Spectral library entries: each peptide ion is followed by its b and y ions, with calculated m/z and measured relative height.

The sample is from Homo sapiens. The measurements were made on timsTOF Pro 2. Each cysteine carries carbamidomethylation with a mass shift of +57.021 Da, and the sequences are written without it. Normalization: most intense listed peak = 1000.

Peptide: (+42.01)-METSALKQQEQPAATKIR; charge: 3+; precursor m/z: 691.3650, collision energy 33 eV
303.101 514 b2
330.214 708 y6^2
378.740 417 y7^2
404.149 514 b3
416.298 167 y3
442.769 347 y8^2
466.231 347 b8^2
491.181 139 b4
517.346 806 y4
562.218 778 b5
588.383 847 y5
594.782 153 b10^2
635.349 764 y11^2
659.420 153 y6
699.397 375 y12^2
755.939 444 y13^2
756.473 1000 y7
791.457 542 y14^2
834.973 569 y15^2
884.531 583 y8
885.497 139 y16^2
931.455 722 b8
950.018 153 y17^2
1013.574 847 y9
1188.557 153 b10
1316.615 444 b11
1656.790 292 b15

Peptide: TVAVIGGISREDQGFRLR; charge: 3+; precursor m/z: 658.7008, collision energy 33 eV
201.123 1000 b2
272.160 500 b3
324.701 676 y5^2
371.229 162 b4
388.730 809 y6^2
484.313 529 b5
632.331 574 y10^2
745.895 779 y13^2
776.453 544 y6
802.437 794 y14^2
843.950 647 b16^2
851.971 147 y15^2
887.490 882 y16^2
937.024 323 y17^2

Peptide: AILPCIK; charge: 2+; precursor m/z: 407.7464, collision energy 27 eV
260.197 156 y2
395.265 363 b4
420.228 370 y3
517.280 837 y4
555.296 244 b5
630.364 1000 y5
743.448 230 y6

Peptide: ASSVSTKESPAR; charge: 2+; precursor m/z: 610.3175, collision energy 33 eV
343.209 227 y3
430.241 370 y4
533.257 513 b6
559.283 370 y5
687.378 1000 y6
788.426 193 y7
875.458 202 y8
877.426 353 b9
974.527 202 y9
1061.559 210 y10

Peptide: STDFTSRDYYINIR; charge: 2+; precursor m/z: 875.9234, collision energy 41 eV
515.330 310 y4
678.393 1000 y5
841.457 310 y6
910.390 155 b8
956.484 310 y7
1073.453 338 b9
1236.517 141 b10

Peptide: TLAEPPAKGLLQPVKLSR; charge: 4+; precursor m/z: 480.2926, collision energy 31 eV
252.169 379 y4^2
375.235 431 y3
503.330 362 y4
555.853 1000 y10^2
602.398 689 y5
619.901 517 y11^2
699.451 896 y6
703.946 172 y13^2
827.510 414 y7
940.594 362 y8
1110.699 759 y10

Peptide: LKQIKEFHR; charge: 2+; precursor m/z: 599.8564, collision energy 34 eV
242.186 306 b2
370.245 273 b3
459.246 182 y3
483.329 223 b4
588.289 322 y4
716.384 1000 y5
829.468 99 y6
957.526 504 y7
1024.594 322 b8
1085.621 281 y8

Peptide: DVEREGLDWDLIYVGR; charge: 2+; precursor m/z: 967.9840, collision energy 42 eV
344.145 1000 b3
500.246 705 b4
720.440 526 y6
914.421 154 b8
1021.547 756 y8
1215.528 461 b10

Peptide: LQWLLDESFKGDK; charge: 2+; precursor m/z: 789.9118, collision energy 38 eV
242.150 308 b2
319.161 295 y3
428.229 1000 b3
447.256 500 y4
541.313 705 b4
654.397 128 b5
681.357 321 y6
810.399 603 y7
898.467 128 b7
925.426 141 y8
1038.510 590 y9
1151.594 295 y10
1337.674 295 y11
1465.732 269 y12

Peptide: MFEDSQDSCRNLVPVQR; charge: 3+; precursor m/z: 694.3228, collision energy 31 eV
279.116 449 b2
491.301 112 y8^2
499.299 348 y4
523.186 416 b4
571.317 1000 y9^2
598.367 517 y5
614.833 978 y10^2
672.346 259 y11^2
685.759 371 b11^2
736.375 382 y12^2
738.276 112 b6
742.301 146 b12^2
779.891 528 y13^2
791.835 607 b13^2
825.494 405 y7
837.405 641 y14^2
901.926 596 y15^2
975.460 416 y16^2
1256.467 112 b10
1370.510 225 b11

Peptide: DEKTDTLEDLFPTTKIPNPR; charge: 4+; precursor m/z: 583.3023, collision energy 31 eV
272.172 273 y2
463.775 57 y8^2
474.219 62 b4
483.267 1000 y4
512.301 284 y9^2
585.835 358 y10^2
589.246 68 b5
596.352 278 y5
690.294 352 b6
699.891 62 y12^2
724.446 222 y6
803.378 227 b7
825.494 193 y7
924.467 216 b16^2
926.542 188 y8
932.421 352 b8
1023.595 301 y9
1047.448 57 b9
1170.663 62 y10

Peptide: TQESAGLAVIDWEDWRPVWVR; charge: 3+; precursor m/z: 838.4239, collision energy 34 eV
230.114 808 b2
359.156 1000 b3
446.188 217 b4
499.788 298 y7^2
517.225 258 b5
557.301 106 y8^2
574.247 252 b6
621.823 278 y9^2
656.388 187 y5
687.331 167 b7
714.862 106 y10^2
758.368 126 b8
772.376 116 y11^2
812.489 121 y6
828.918 207 y12^2
857.436 51 b9
878.452 424 y13^2
913.970 520 y14^2
970.513 106 y15^2
970.520 141 b10
998.568 136 y7
999.023 742 y16^2
1034.542 263 y17^2
1078.058 364 y18^2
1085.547 136 b11
1113.595 141 y8
1142.579 616 y19^2
1242.638 51 y9
1428.717 56 y10

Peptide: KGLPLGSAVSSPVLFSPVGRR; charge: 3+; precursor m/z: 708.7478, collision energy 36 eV
299.208 422 b3
336.201 567 y6^2
362.721 444 b8^2
388.242 122 y3
396.261 122 b4
409.735 511 y7^2
412.255 311 b9^2
466.277 400 y8^2
499.287 111 b11^2
509.345 111 b5
515.811 333 y9^2
547.814 489 b12^2
564.338 489 y10^2
584.363 267 y5
597.348 122 b13^2
607.854 111 y11^2
651.370 589 y12^2
653.398 389 b7
653.890 456 b14^2
671.395 567 y6
700.904 500 y13^2
724.435 500 b8
736.423 111 y14^2
779.939 111 y15^2
808.449 556 y16^2
818.463 755 y7
864.991 233 y17^2
913.518 1000 y18^2
970.060 389 y19^2
998.571 267 y20^2
1127.668 122 y10
1193.689 144 b13
1301.732 244 y12
1615.891 222 y16

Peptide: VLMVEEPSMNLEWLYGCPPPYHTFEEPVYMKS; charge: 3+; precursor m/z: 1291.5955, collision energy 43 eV
344.200 471 b3
365.185 162 y3
443.269 412 b4
528.249 397 y4
572.311 559 b5
701.354 1000 b6
724.370 985 y6
911.429 456 y15^2
1019.956 162 y17^2
1101.487 368 y18^2
1130.522 427 b10
1243.606 618 b11
1251.069 147 y20^2
1372.132 588 y22^2
1429.154 382 y23^2
1586.716 515 y26^2
1651.238 456 y27^2
1673.269 706 b28^2